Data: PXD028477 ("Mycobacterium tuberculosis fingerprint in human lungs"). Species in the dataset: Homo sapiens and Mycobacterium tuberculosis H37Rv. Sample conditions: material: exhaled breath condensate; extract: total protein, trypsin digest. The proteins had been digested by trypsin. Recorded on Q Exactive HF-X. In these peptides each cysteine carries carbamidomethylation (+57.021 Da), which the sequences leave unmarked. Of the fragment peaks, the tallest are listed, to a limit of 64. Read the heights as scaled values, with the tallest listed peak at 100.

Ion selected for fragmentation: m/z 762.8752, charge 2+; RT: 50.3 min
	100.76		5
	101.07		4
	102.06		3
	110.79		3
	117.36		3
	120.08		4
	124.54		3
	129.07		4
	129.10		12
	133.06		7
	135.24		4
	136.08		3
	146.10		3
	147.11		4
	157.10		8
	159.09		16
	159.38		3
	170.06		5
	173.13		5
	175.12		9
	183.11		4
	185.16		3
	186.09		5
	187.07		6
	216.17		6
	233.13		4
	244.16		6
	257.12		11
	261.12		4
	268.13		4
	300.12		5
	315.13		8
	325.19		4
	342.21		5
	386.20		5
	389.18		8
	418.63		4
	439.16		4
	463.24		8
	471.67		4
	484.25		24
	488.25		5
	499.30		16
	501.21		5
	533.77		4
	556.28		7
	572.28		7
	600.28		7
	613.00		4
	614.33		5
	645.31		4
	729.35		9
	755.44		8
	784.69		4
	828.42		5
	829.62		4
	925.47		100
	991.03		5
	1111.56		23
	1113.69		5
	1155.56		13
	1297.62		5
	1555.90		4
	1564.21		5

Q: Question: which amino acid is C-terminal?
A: It is arginine (R).

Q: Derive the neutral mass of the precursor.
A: Result 1523.736 Da; calc: (m/z − 1.00728) × 2.

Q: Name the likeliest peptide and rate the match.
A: VGAGEWPVDDNPLR (confident)

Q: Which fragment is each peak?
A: 175.12: y1 +R, 499.30: y4 +NPL, 614.33: y5 +D, 729.35: y6 +D, 828.42: y7 +V, 925.47: y8 +P, 463.24: y8^2+, 1111.56: y9 +W, 556.28: y9^2+, 1297.62: y11 +GE, 157.10: b2 +VG, 600.28: b6, 129.10: a2, 572.28: a6, 101.07: int(GA-CO), 129.07: int(GA), 186.09: int(GAG), 187.07: int(GE), 315.13: int(GAGE), 325.19: int(NPL), 102.06: imm E, 159.09: imm W

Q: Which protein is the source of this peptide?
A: Probable glycine dehydrogenase (decarboxylating) (gcvP, P9WN53, Mycobacterium tuberculosis), residues 866 to 879.

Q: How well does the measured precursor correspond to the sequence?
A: The theoretical m/z is 762.8757, which gives an error of -0.7 ppm.

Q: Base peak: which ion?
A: It is y8 at m/z 925.47: the last 8 residues (PVDDNPLR), charge 1+.

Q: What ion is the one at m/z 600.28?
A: m/z 600.28 = b6; the first 6 residues (VGAGEW), charge 1+.